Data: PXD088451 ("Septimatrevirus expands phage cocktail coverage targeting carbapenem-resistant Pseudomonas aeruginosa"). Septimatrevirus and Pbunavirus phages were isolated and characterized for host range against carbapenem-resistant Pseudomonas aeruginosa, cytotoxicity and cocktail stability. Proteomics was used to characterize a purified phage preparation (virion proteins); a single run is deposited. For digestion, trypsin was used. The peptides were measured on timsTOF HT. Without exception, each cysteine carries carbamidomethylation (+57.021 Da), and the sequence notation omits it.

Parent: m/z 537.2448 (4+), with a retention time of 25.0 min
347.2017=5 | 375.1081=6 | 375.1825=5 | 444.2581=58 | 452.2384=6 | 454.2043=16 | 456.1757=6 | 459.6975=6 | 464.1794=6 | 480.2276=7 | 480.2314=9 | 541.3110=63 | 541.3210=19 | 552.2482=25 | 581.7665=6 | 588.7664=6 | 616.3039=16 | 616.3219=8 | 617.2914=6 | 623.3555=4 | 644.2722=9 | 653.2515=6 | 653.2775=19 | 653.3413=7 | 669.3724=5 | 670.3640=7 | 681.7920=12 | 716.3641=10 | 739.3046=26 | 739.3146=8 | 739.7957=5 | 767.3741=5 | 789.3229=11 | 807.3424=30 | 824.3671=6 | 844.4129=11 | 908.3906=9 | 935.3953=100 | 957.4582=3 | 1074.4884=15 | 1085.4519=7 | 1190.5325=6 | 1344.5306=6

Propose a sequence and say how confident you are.
RGEHPDDQPASDGDQPPATR
Est. probability: 0.99
Next best: n/a

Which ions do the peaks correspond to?
347.2017 (y(3)), 444.2581 (y(4)), 541.3110 (y(5)), 669.3724 (y(6)), 480.2314 (b(4)), 807.3424 (b(7)), 935.3953 (b(8)), 552.2482 (b(10)^2), 1190.5325 (b(11)), 653.2775 (b(12)^2), 681.7920 (b(13)^2), 739.3046 (b(14)^2), 767.3741 (y(7)-17), 789.3229 (b(7)-18), 459.6975 (b(8)-17^2), 644.2722 (b(12)-18^2), 452.2384 (a(4)), 456.1757 (internal PDDQ)

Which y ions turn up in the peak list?
y3, y4, y5 and y6.

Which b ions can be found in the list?
b4, b7, b8, b10, b11, b12, b13 and b14.

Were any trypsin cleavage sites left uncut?
1; cleavage was missed after R1.